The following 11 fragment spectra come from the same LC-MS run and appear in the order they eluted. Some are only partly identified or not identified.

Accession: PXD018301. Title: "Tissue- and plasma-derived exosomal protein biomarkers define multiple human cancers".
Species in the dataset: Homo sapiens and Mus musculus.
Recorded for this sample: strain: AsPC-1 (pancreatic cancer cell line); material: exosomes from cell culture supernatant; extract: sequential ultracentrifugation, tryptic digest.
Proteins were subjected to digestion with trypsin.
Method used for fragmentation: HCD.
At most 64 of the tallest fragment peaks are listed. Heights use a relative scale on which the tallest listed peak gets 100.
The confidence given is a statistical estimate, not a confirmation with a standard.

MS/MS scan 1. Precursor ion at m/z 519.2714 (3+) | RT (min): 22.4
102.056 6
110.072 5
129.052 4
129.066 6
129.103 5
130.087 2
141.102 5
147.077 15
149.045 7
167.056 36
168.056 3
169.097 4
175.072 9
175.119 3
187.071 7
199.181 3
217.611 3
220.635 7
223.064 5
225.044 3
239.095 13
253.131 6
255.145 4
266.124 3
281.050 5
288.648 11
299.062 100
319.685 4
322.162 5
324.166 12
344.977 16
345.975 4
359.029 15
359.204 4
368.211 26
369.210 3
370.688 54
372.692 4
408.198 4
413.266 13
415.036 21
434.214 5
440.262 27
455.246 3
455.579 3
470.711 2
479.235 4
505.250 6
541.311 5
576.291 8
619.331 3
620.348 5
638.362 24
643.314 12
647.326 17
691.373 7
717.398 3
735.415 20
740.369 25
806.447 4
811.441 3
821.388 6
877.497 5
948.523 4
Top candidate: SSPAAGHAAAPPTPAPR (0.99)
Elemental formula: C67H106N22O21
Precursor mass error: +1.3 ppm
Backbone bonds with an ion: 9 of 16
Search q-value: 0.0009
Taxon: Mus musculus
Peak assignments:
175.119 → y(1)
440.262 → y(4)
220.635 → y(4)^2+
541.311 → y(5)
638.362 → y(6)
319.685 → y(6)^2+
735.415 → y(7)
368.211 → y(7)^2+
806.447 → y(8)
877.497 → y(9)
948.523 → y(10)
691.373 → y(15)^2+
175.072 → b(2)
821.388 → b(10)
255.145 → y(2)-NH3
620.348 → y(6)-H2O
717.398 → y(7)-H2O
359.204 → y(7)-H2O^2+
147.077 → a(2)
266.124 → internal-AGH
434.214 → internal-PAAGH
505.250 → internal-PAAGHA
110.072 → Imm-H

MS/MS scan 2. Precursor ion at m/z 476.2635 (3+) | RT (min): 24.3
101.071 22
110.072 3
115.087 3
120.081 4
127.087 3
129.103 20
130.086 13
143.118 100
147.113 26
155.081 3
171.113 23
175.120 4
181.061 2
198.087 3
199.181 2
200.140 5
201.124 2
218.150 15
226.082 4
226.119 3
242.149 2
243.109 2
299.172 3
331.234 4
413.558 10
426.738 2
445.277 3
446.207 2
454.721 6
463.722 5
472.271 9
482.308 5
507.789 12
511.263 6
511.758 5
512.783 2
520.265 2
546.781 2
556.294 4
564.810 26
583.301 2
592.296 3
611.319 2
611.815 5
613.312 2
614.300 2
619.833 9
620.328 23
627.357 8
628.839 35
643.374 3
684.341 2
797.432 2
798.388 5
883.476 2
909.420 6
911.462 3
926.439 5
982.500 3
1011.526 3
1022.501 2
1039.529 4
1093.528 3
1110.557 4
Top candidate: GLQNAGRSPTNLAK (0.99)
Elemental formula: C59H103N21O20
Precursor mass error: -0.1 ppm
Backbone bonds with an ion: 9 of 13
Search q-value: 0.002
Peak assignments:
147.113 → y(1)
218.150 → y(2)
331.234 → y(3)
445.277 → y(4)
643.374 → y(6)
472.271 → y(9)^2+
507.789 → y(10)^2+
564.810 → y(11)^2+
628.839 → y(12)^2+
171.113 → b(2)
299.172 → b(3)
982.500 → b(10)
129.103 → y(1)-H2O
130.086 → y(1)-NH3
200.140 → y(2)-H2O
201.124 → y(2)-NH3
556.294 → y(11)-NH3^2+
619.833 → y(12)-H2O^2+
620.328 → y(12)-NH3^2+
143.118 → a(2)
242.149 → internal-LQ
243.109 → internal-QN
101.071 → Imm-Q

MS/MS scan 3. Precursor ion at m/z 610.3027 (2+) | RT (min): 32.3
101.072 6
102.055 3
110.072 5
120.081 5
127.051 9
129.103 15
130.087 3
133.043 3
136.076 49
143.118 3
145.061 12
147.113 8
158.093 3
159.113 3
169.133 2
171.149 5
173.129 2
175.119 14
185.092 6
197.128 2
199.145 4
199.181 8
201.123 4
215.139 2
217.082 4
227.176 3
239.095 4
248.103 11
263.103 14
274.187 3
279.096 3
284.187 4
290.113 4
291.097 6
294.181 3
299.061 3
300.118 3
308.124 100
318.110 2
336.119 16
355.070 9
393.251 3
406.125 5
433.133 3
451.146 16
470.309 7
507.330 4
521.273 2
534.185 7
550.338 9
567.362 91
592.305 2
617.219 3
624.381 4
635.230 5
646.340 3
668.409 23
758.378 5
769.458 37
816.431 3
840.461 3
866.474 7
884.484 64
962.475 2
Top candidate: D(cam)YDTTPPVVR (0.40); else (cam)-DYDTTPPVVR (0.25)
Peak assignments (first sequence):
175.119 → y(1)
274.187 → y(2)
470.309 → y(4)
567.362 → y(5)
284.187 → y(5)^2+
668.409 → y(6)
769.458 → y(7)
884.484 → y(8)
336.119 → b(2)
451.146 → b(3)
158.093 → y(1)-NH3
550.338 → y(5)-NH3
866.474 → y(8)-H2O
318.110 → b(2)-H2O
433.133 → b(3)-H2O
534.185 → b(4)-H2O
635.230 → b(5)-H2O
145.061 → a(1)
308.124 → a(2)
169.133 → internal-PV-CO
171.149 → internal-VV-CO
197.128 → internal-PV
199.145 → internal-VV
217.082 → internal-DT
279.096 → internal-YD
294.181 → internal-PPV
393.251 → internal-PPVV
136.076 → Imm-Y

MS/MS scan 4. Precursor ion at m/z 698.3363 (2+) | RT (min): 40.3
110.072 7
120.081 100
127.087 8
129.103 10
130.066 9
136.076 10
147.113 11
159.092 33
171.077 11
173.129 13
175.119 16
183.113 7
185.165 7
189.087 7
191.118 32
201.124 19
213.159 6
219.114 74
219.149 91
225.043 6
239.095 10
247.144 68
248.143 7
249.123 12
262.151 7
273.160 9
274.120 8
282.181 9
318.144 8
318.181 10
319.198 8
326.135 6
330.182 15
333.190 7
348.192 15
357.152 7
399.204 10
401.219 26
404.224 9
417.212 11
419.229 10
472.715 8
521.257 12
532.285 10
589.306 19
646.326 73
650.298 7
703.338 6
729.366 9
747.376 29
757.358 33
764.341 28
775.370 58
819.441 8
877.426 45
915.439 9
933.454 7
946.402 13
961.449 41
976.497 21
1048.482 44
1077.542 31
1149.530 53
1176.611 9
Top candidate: VFTSWT(fo)GGGAAASR (0.85)
Elemental formula: C61H90N18O20
Precursor mass error: +0.1 ppm
Backbone bonds with an ion: 11 of 13
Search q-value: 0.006
Taxon: Achromobacter lyticus
Peak assignments:
175.119 → y(1)
262.151 → y(2)
333.190 → y(3)
404.224 → y(4)
532.285 → y(6)
589.306 → y(7)
646.326 → y(8)
775.370 → y(9)
961.449 → y(10)
1048.482 → y(11)
1149.530 → y(12)
247.144 → b(2)
348.192 → b(3)
757.358 → y(9)-H2O
472.715 → y(10)-NH3^2+
330.182 → b(3)-H2O
417.212 → b(4)-H2O
219.149 → a(2)
171.077 → internal-TS-H2O
189.087 → internal-TS
249.123 → internal-FT
274.120 → internal-SW
120.081 → Imm-F
159.092 → Imm-W

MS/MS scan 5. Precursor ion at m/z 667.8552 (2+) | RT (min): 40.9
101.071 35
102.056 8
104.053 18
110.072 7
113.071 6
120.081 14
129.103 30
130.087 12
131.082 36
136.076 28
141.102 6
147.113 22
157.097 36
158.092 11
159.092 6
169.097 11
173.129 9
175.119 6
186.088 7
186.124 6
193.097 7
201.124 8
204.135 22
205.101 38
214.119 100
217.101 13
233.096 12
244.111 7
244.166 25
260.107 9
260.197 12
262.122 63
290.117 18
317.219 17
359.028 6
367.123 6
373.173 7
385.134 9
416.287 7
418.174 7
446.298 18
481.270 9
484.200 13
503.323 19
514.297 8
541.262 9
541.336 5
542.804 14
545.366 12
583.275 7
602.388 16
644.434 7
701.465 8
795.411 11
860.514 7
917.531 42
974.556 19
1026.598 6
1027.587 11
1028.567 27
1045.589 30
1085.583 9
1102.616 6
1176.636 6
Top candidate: (cam)-TMQGSEVVSVLK (0.50); else TM(cam)QGSEVVSVLK (0.25)
Peak assignments (first sequence):
147.113 → y(1)
260.197 → y(2)
446.298 → y(4)
545.366 → y(5)
644.434 → y(6)
860.514 → y(8)
917.531 → y(9)
1045.589 → y(10)
1176.636 → y(11)
290.117 → b(2)
418.174 → b(3)
129.103 → y(1)-H2O
130.087 → y(1)-NH3
1027.587 → y(10)-H2O
1028.567 → y(10)-NH3
514.297 → y(10)-H2O^2+
131.082 → a(1)
262.122 → a(2)
373.173 → internal-GSEV
101.071 → Imm-Q
102.056 → Imm-E
104.053 → Imm-M

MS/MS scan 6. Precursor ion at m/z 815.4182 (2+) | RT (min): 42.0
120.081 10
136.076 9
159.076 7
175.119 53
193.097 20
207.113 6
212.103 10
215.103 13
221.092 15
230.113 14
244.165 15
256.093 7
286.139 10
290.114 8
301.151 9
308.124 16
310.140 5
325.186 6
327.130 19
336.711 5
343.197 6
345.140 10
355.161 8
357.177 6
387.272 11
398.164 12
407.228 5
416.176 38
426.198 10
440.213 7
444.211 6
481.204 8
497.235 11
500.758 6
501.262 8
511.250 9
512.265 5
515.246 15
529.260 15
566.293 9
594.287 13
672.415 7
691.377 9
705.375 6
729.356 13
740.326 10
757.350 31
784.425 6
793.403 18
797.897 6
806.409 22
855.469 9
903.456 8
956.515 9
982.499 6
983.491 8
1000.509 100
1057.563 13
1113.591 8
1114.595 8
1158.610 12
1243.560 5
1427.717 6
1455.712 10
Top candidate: not identified

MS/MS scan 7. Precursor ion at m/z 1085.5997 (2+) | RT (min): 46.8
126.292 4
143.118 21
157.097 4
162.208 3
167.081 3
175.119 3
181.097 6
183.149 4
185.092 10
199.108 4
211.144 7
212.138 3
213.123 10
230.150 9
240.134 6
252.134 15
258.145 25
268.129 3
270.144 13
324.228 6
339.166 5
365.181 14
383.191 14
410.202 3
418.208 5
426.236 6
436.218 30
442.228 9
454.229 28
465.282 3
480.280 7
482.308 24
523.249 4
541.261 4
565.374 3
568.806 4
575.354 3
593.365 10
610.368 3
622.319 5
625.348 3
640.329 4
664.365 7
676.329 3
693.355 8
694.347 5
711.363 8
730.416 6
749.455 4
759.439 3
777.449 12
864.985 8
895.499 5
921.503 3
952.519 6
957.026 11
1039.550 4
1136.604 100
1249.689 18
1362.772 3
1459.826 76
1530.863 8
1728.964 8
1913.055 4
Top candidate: (cam)-LSPSPTAPILPSGPSTQPPLR (0.70)
Peak assignments:
175.119 → y(1)
482.308 → y(4)
610.368 → y(5)
895.499 → y(8)
952.519 → y(9)
1039.550 → y(10)
1136.604 → y(11)
568.806 → y(11)^2+
1249.689 → y(12)
625.348 → y(12)^2+
1362.772 → y(13)
1459.826 → y(14)
730.416 → y(14)^2+
1530.863 → y(15)
1728.964 → y(17)
864.985 → y(17)^2+
1913.055 → y(19)
957.026 → y(19)^2+
258.145 → b(2)
442.228 → b(4)
640.329 → b(6)
711.363 → b(7)
921.503 → b(9)
465.282 → y(4)-NH3
240.134 → b(2)-H2O
622.319 → b(6)-H2O
693.355 → b(7)-H2O
143.118 → a(1)
230.150 → a(2)
157.097 → internal-SP-CO
167.081 → internal-SP-H2O
181.097 → internal-PT-H2O
183.149 → internal-PI-CO
185.092 → internal-SP
199.108 → internal-PT
211.144 → internal-PI
252.134 → internal-PTA-H2O
270.144 → internal-PTA
324.228 → internal-PIL
339.166 → internal-PSGP
383.191 → internal-PSPT
454.229 → internal-PSPTA
480.280 → internal-PTAPI
593.365 → internal-PTAPIL

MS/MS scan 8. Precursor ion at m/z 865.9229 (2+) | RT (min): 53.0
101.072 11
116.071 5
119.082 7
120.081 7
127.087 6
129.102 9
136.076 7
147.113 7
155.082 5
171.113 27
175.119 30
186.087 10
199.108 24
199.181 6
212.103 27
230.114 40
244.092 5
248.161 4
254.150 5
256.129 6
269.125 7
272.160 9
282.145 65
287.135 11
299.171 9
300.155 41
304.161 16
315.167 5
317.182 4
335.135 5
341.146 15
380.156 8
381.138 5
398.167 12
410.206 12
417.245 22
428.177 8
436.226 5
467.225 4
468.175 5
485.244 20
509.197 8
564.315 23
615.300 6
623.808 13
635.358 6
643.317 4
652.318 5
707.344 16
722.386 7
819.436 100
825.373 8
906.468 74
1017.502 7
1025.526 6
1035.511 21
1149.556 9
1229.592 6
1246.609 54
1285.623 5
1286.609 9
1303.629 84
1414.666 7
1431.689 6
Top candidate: (fo)-GITQGPNESPSAFLER (0.55); else GIT(fo)QGPNESPSAFLER (0.30)
Peak assignments (first sequence):
175.119 → y(1)
304.161 → y(2)
417.245 → y(3)
564.315 → y(4)
722.386 → y(6)
819.436 → y(7)
906.468 → y(8)
1035.511 → y(9)
1149.556 → y(10)
1246.609 → y(11)
623.808 → y(11)^2+
1303.629 → y(12)
652.318 → y(12)^2+
1431.689 → y(13)
199.108 → b(2)
300.155 → b(3)
825.373 → b(8)
287.135 → y(2)-NH3
1017.502 → y(9)-H2O
615.300 → y(11)-NH3^2+
1285.623 → y(12)-H2O
1286.609 → y(12)-NH3
643.317 → y(12)-H2O^2+
1414.666 → y(13)-NH3
707.344 → y(13)-H2O^2+
282.145 → b(3)-H2O
410.206 → b(4)-H2O
467.225 → b(5)-H2O
171.113 → a(2)
272.160 → a(3)
127.087 → internal-GP-CO
155.082 → internal-GP
186.087 → internal-QG
212.103 → internal-PN
230.114 → internal-TQ
244.092 → internal-NE
256.129 → internal-PSA
269.125 → internal-GPN
341.146 → internal-PNE
398.167 → internal-GPNE
428.177 → internal-PNES
101.072 → Imm-Q
120.081 → Imm-F

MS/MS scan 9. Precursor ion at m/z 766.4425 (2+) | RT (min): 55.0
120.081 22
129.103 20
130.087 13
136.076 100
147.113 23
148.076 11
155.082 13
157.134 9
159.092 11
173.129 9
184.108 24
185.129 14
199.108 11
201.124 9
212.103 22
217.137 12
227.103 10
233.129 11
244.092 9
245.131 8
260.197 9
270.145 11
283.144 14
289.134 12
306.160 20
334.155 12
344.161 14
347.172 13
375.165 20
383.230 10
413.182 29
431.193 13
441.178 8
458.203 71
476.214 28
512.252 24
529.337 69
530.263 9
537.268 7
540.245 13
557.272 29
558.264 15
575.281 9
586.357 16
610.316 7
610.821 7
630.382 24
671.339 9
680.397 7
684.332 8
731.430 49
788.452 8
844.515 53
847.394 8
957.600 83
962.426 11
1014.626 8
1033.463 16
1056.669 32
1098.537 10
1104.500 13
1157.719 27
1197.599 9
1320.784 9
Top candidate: (cam)-GPYTVLLTTPTALK (0.70)
Peak assignments:
147.113 → y(1)
260.197 → y(2)
529.337 → y(5)
630.382 → y(6)
731.430 → y(7)
844.515 → y(8)
957.600 → y(9)
1056.669 → y(10)
1157.719 → y(11)
1320.784 → y(12)
212.103 → b(2)
375.165 → b(3)
476.214 → b(4)
575.281 → b(5)
129.103 → y(1)-H2O
130.087 → y(1)-NH3
458.203 → b(4)-H2O
557.272 → b(5)-H2O
184.108 → a(2)
347.172 → a(3)
157.134 → internal-AL-CO
173.129 → internal-TV-CO
185.129 → internal-AL
199.108 → internal-TP
201.124 → internal-TV
270.145 → internal-PTA
383.230 → internal-PTAL
136.076 → Imm-Y

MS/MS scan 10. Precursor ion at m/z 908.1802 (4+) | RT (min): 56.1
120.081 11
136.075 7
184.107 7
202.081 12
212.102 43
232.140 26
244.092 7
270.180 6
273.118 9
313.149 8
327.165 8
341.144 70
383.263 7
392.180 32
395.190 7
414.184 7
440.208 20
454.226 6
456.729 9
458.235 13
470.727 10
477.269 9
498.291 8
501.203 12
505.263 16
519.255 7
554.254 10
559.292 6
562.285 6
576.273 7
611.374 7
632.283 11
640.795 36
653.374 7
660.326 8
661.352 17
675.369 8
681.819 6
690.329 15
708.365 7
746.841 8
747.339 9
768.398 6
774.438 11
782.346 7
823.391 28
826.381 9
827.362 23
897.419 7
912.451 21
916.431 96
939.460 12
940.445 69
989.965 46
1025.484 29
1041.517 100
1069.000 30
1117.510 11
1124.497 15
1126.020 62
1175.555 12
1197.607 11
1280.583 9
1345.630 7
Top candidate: GN(deam)DGRPTQLPNEVNSAFPLERPDWDYTTPEGR (0.95)
Elemental formula: C157H233N45O55
Precursor mass error: +2.7 ppm
Backbone bonds with an ion: 17 of 31
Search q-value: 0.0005
Peak assignments:
232.140 → y(2)
458.235 → y(4)
660.326 → y(6)
823.391 → y(7)
1124.497 → y(9)
746.841 → y(12)^2+
916.431 → y(15)^2+
989.965 → y(16)^2+
1025.484 → y(17)^2+
1069.000 → y(18)^2+
1126.020 → y(19)^2+
1175.555 → y(20)^2+
1345.630 → y(23)^2+
897.419 → y(23)^3+
501.203 → b(5)
827.362 → b(8)
414.184 → b(8)^2+
940.445 → b(9)
470.727 → b(9)^2+
519.255 → b(10)^2+
576.273 → b(11)^2+
1280.583 → b(12)
640.795 → b(12)^2+
690.329 → b(13)^2+
826.381 → b(16)^2+
1117.510 → y(19)-NH3^2+
632.283 → b(12)-NH3^2+
681.819 → b(13)-NH3^2+
782.346 → b(15)-NH3^2+
912.451 → a(9)
184.107 → internal-PN-CO
202.081 → internal-NS
212.102 → internal-PN
244.092 → internal-NE
273.118 → internal-NSA
327.165 → internal-PTQ
341.144 → internal-PNE
454.226 → internal-LPNE
554.254 → internal-PNEVN
708.365 → internal-PLERPD
120.081 → Imm-F
136.075 → Imm-Y
747.339 → y(12)^2+ 13C

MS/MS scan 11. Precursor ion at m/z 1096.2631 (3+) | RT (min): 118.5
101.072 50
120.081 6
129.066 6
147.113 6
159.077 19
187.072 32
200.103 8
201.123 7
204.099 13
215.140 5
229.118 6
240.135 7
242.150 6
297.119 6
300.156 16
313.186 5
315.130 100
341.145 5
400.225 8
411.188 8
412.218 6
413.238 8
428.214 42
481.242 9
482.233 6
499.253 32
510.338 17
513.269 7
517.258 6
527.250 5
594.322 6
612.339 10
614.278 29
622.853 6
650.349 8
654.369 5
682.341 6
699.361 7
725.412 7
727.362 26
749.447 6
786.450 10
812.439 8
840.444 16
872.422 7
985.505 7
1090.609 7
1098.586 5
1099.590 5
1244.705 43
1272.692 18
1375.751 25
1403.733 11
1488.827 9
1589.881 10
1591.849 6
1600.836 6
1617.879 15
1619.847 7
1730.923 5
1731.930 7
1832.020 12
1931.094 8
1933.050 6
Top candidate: DAQIADILSTAGTVVTIT(fo)IMPTFIFEHIIK (0.60); else DAQIADILSTAGTVVT(fo)ITIMPTFIFEHIIK (0.20); else DAQIADILS(fo)TAGTVVTITIMPTFIFEHIIK (0.05)
Taxon: Mus musculus
Peak assignments (first sequence):
147.113 → y(1)
510.338 → y(4)
786.450 → y(6)
1244.705 → y(10)
622.853 → y(10)^2+
1375.751 → y(11)
1488.827 → y(12)
1617.879 → y(13)
1832.020 → y(15)
1931.094 → y(16)
187.072 → b(2)
315.130 → b(3)
428.214 → b(4)
499.253 → b(5)
614.278 → b(6)
727.362 → b(7)
840.444 → b(8)
1600.836 → y(13)-NH3
297.119 → b(3)-H2O
411.188 → b(4)-NH3
481.242 → b(5)-H2O
159.077 → a(2)
129.066 → internal-AG
200.103 → internal-AQ
201.123 → internal-LS
215.140 → internal-TI
229.118 → internal-DI
242.150 → internal-QI
300.156 → internal-IAD
313.186 → internal-AQI
413.238 → internal-IADI
101.072 → Imm-Q
120.081 → Imm-F